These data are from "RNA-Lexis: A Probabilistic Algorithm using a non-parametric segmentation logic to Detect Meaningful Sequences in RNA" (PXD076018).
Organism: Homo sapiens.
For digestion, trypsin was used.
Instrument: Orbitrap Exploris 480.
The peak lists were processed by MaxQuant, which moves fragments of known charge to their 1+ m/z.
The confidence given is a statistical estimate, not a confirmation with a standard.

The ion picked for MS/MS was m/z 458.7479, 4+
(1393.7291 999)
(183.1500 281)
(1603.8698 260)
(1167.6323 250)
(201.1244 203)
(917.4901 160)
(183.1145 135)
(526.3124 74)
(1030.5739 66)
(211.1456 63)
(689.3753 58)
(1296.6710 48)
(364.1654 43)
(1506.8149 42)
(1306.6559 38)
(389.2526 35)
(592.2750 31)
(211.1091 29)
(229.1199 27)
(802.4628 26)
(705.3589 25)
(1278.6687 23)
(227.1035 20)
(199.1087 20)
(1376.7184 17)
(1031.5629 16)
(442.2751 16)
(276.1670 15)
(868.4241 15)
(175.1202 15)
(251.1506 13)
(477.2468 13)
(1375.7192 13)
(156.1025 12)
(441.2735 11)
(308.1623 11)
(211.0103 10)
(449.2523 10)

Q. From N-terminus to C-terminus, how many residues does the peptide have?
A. Peptide length = 15 residues.

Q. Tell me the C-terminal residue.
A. Arginine, i.e. R.

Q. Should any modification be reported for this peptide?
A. None to report.

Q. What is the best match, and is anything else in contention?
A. EVPIPEHIDIYHLTR
ID confidence: 0.99

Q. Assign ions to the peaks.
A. y1 175.1202, y2 276.1670, y3 389.2526, y4 526.3124, y5 689.3753, y6 802.4628, y7 917.4901, y8 1030.5739, y9 1167.6323, y10 1296.6710, y11 1393.7291, y12 1506.8149, y13 1603.8698, b2 229.1199, y10-H2O 1278.6687, y11-H2O 1375.7192, b2-H2O 211.1091, b3-H2O 308.1623, b8-H2O^2 449.2523, a2 201.1244, int. PI-CO 183.1500, int. PE-CO 199.1087, int. PI 211.1456, int. PE 227.1035, int. HI 251.1506, int. PEH 364.1654, int. IPEH 477.2468, int. PEHID 592.2750, int. PEHIDI 705.3589, y11-H2O 13C 1376.7184

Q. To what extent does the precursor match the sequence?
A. The theoretical m/z is 458.7480, which gives an error of -0.2 ppm.